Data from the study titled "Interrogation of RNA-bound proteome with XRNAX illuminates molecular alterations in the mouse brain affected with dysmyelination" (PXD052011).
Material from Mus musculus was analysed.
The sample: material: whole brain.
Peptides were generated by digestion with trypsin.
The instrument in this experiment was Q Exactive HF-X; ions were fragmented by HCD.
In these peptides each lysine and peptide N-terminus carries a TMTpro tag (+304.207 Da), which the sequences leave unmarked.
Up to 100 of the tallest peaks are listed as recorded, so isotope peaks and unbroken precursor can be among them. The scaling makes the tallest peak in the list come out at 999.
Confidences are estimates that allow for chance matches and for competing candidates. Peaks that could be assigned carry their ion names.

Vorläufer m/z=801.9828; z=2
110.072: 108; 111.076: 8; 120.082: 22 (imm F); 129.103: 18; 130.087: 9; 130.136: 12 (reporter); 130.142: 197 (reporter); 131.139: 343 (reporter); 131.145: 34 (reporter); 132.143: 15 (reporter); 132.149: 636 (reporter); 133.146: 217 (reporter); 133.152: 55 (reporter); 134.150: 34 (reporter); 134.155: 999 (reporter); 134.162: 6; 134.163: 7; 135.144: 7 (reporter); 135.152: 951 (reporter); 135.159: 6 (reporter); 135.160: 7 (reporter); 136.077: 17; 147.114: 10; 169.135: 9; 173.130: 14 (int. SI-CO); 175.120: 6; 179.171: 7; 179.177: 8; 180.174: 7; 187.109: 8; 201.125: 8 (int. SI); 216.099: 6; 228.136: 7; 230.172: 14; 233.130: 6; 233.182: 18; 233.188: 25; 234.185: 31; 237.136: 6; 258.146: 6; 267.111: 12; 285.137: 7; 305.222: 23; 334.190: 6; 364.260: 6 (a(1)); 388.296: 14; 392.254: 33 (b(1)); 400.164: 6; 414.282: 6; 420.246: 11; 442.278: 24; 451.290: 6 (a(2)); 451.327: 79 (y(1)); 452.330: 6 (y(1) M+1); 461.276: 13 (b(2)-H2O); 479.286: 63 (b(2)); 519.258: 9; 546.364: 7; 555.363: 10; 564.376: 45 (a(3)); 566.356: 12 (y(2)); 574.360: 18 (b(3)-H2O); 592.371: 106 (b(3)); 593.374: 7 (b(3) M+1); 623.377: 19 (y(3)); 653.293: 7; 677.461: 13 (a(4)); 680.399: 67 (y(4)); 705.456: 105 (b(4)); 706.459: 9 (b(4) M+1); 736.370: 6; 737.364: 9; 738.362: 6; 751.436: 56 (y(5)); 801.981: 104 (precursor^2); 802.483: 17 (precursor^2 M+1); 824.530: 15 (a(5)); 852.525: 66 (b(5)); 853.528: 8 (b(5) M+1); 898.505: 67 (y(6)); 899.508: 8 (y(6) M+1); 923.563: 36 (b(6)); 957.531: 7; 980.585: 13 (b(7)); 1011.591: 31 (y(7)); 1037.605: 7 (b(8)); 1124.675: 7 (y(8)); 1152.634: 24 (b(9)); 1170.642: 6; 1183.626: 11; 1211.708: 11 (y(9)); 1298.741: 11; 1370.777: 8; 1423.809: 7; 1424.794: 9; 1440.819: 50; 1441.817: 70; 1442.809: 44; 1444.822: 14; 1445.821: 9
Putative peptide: SSIIFAGGDK
How sure: 99%
Elemental formula: C60[13C]14H121N13[15N]4O21
Explained intensity: 86%
Backbone bonds with an ion: 9 of 9
Protein match: Neuronal growth regulator 1 (Negr1, Q80Z24)
Location: 69-78
Measured neutral mass: 1601.951 Da